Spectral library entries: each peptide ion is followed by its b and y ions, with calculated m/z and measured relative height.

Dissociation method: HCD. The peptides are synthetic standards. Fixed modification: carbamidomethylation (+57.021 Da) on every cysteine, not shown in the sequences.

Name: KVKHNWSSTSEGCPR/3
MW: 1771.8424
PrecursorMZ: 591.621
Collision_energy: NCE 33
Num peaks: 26
175.119 99 y1
228.171 89 b2
272.172 191 y2
353.153 52 y6++
356.266 105 b3
397.227 173 b6++
403.677 64 y7++
440.743 266 b7++
484.259 190 b8++
489.224 766 y4
493.325 63 b4
534.783 169 b9++
578.299 70 b10++
607.367 68 b5
618.266 475 y5
671.331 56 b12++
705.298 999 y6
709.299 304 y12++
773.347 242 y13++
793.447 60 b6
806.346 469 y7
822.881 165 y14++
893.378 543 y8
980.410 400 y9
1166.490 99 y10
1280.532 54 y11

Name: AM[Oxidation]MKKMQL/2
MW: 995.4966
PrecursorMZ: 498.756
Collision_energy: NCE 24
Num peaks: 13
132.102 107 y1
219.080 569 b2
260.160 48 y2
350.120 109 b3
389.719 81 y6++
391.201 67 y3
433.208 859 b7++
463.237 460 y7++
519.296 186 y4
606.310 137 b5
647.391 261 y5
737.351 198 b6
778.431 999 y6

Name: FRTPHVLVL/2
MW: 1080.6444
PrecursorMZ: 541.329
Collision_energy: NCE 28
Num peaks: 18
132.102 15 y1
231.170 83 y2
304.177 6 b2
320.172 323 b5++
344.254 15 y3
369.706 732 b6++
405.224 7 b3
426.248 999 b7++
443.323 4 y4
475.782 421 b8++
502.277 2 b4
580.382 5 y5
639.336 173 b5
677.434 4 y6
738.405 147 b6
778.482 5 y7
851.489 94 b7
950.557 11 b8

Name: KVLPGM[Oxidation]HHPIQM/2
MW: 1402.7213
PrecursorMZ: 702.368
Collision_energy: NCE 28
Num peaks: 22
150.058 33 y1
228.171 78 b2
278.117 301 y2
341.255 620 b3
391.201 41 y3
458.745 123 b8++
488.254 487 y4
507.271 71 b9++
532.244 301 y9++
563.813 346 b10++
588.786 539 y10++
625.313 144 y5
627.842 377 b11++
638.320 55 y11++
642.364 40 b6
779.423 135 b7
916.482 363 b8
966.428 57 y8
1063.481 999 y9
1126.619 150 b10
1176.565 133 y10
1275.634 39 y11

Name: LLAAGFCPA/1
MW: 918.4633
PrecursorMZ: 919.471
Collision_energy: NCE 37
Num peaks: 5
187.108 999 y2
227.175 784 b2
298.213 480 b3
347.138 396 y3
573.340 114 b6

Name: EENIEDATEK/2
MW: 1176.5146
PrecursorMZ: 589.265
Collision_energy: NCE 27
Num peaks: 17
147.113 47 y1
259.092 128 b2
276.155 46 y2
373.135 104 b3
377.203 82 y3
403.201 22 y7++
448.240 114 y4
460.222 29 y8++
486.219 22 b4
524.743 5 y9++
563.267 336 y5
615.262 4 b5
692.310 999 y6
801.326 3 b7
805.394 184 y7
919.437 290 y8
1048.479 13 y9

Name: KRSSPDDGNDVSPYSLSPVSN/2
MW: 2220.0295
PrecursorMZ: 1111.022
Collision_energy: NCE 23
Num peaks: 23
220.093 56 y2
285.203 73 b2
416.214 999 y4
459.267 71 b4
503.246 525 y5
616.330 92 y6
671.347 336 b6
703.362 110 y7
786.374 947 b7
803.361 38 b15++
859.903 255 b16++
903.419 646 b17++
951.945 149 b18++
957.438 46 b9
963.478 450 y9
1001.479 903 b19++
1046.974 77 y20++
1050.510 267 y10
1072.465 395 b10
1149.579 161 y11
1171.534 284 b11
1258.566 203 b12
1435.670 163 y14

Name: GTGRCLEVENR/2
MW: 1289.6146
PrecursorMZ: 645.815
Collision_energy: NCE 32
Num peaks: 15
175.119 27 y1
289.162 69 y2
372.199 12 b4
418.204 14 y3
517.273 31 y4
532.230 9 b5
566.780 7 y9++
617.304 20 y10++
646.315 999 y5
759.400 23 y6
774.356 33 b7
873.425 12 b8
919.430 27 y7
1002.467 58 b9
1116.510 21 b10

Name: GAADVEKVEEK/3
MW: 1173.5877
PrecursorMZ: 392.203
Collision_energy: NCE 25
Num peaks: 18
129.066 215 b2
147.113 64 y1
200.103 19 b3
252.637 2 y4++
276.155 104 y2
315.130 9 b4
316.684 13 y5++
381.206 24 y6++
405.198 30 y3
430.740 220 y7++
488.253 388 y8++
504.266 62 y4
523.772 999 y9++
559.290 42 y10++
632.361 94 y5
761.404 140 y6
860.472 54 y7
975.499 15 y8

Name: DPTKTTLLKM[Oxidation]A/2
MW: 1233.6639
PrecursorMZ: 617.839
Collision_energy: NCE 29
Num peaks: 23
213.087 80 b2
237.090 556 y2
314.135 131 b3
365.185 272 y3
379.208 2 b7++
435.750 3 b8++
442.230 70 b4
461.276 59 y8++
478.269 101 y4
499.798 30 b9++
511.799 89 y9++
543.277 59 b5
560.326 999 y10++
573.315 112 b10++
591.353 42 y5
644.325 34 b6
692.401 59 y6
757.409 90 b7
793.449 132 y7
870.493 177 b8
921.544 55 y8
998.588 121 b9
1022.591 39 y9

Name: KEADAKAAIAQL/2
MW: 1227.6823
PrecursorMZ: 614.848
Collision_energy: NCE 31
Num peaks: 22
132.102 138 y1
258.145 150 b2
260.160 492 y2
329.182 160 b3
331.198 258 y3
357.693 54 b7++
393.211 169 b8++
444.209 329 b4
444.282 35 y4
449.753 194 b9++
485.272 299 b10++
515.246 302 b5
515.319 28 y5
549.301 563 b11++
643.341 285 b6
785.415 575 b8
898.499 906 b9
900.515 93 y9
969.536 999 b10
971.552 355 y10
1097.595 102 b11
1100.595 269 y11

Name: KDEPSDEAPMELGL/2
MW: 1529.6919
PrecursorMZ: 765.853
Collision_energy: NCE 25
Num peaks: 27
132.102 81 y1
189.123 423 y2
244.129 26 b2
302.207 421 y3
373.172 179 b3
431.250 89 y4
436.685 28 b8++
470.225 18 b4
485.212 198 b9++
550.732 99 b10++
557.257 40 b5
562.291 23 y5
615.253 973 b11++
659.343 654 y6
671.795 593 b12++
672.284 319 b6
700.306 508 b13++
730.380 160 y7
801.326 248 b7
859.423 14 y8
872.363 999 b8
969.416 28 b9
1100.456 326 b10
1158.535 87 y11
1229.499 819 b11
1342.583 153 b12
1399.605 56 b13

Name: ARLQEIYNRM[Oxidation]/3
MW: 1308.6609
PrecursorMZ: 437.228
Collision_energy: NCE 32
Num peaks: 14
166.053 76 y1
228.146 125 b2
235.148 22 b4++
299.669 29 b5++
300.134 24 y4++
322.154 44 y2
341.230 91 b3
436.197 298 y3
469.288 362 b4
598.331 999 b5
599.261 591 y4
711.415 94 b6
712.345 56 y5
841.387 14 y6

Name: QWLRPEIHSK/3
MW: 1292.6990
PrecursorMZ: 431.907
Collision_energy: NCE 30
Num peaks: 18
147.113 206 y1
186.106 34 y3++
234.145 282 y2
242.648 54 y4++
315.145 17 b2
341.195 19 b5++
355.695 154 y6++
371.204 146 y3
433.746 925 y7++
484.288 76 y4
490.288 999 y8++
530.788 71 b8++
574.304 331 b9++
583.327 300 y9++
584.330 28 b4
613.330 51 y5
710.383 240 y6
923.510 21 b7